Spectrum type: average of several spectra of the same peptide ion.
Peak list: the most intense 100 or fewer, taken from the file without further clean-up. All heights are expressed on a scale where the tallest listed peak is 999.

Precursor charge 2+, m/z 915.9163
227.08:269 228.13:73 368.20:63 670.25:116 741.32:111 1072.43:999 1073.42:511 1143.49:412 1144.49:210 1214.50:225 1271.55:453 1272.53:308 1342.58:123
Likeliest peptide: SSEGAGAGAAPLADWEGER (90%)
Theoretical neutral mass: 1829.8180 Da
Matched intensity: 90%
Order taken from the database: S1-G6, P11-R19
What each peak is: 1072.43 = y9 | 1143.49 = y10 | 1214.50 = y11 | 1271.55 = y12 | 1342.58 = y13 | 670.25 = b9-H2O | 741.32 = b10-H2O | 1073.42 = y9 isotope | 1144.49 = y10 isotope | 1272.53 = y12 isotope

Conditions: The specimen is from Zea mays. The experiment used HCD for fragmentation. Fragment masses are of low resolution, good to about 0.5 m/z.